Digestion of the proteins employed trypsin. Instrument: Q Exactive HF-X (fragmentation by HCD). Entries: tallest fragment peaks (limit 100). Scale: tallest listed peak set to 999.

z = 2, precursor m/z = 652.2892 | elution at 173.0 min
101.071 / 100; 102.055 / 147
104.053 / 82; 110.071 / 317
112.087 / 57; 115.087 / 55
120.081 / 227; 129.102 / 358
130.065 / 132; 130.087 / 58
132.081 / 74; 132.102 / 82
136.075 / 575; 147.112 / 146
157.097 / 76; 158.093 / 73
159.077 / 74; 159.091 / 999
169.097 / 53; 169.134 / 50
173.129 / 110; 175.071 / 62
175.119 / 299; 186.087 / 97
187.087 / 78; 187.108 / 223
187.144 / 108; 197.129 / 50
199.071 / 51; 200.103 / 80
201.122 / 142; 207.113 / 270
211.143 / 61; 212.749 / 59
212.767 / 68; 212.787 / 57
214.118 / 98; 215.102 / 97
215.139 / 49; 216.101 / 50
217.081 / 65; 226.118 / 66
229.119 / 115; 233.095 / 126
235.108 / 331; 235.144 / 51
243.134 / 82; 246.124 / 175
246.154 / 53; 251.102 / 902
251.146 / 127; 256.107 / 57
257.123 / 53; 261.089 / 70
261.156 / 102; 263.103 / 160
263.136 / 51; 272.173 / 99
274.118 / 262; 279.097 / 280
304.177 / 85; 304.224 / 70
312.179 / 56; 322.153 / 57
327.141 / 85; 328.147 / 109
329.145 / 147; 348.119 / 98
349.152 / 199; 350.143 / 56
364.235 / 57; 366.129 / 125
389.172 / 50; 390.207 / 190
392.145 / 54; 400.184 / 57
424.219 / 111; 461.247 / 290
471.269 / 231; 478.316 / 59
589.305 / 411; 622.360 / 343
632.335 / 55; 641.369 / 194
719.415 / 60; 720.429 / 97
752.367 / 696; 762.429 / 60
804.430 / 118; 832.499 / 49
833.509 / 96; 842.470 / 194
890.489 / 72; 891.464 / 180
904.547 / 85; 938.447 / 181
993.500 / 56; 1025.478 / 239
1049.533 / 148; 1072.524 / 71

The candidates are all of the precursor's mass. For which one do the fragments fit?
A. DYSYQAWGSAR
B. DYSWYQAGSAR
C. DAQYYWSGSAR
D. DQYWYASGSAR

The answer is DYSWYQAGSAR, option B. Ion types: b and y; matched: 7 for A, 10 for B, 3 for C and 3 for D.

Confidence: 99%
Labelled peaks: y1 = 175.119, y2 = 246.154, y4 = 390.207, y5 = 461.247, y6 = 589.305, y7 = 752.367, y8 = 938.447, y9 = 1025.478, b2 = 279.097, b3 = 366.129, y1-NH3 = 158.093, b2-H2O = 261.089, b3-H2O = 348.119, a2 = 251.102, int QAG = 257.123, immonium Q = 101.071, immonium R-NH3 = 112.087, immonium Y = 136.075, immonium W = 159.091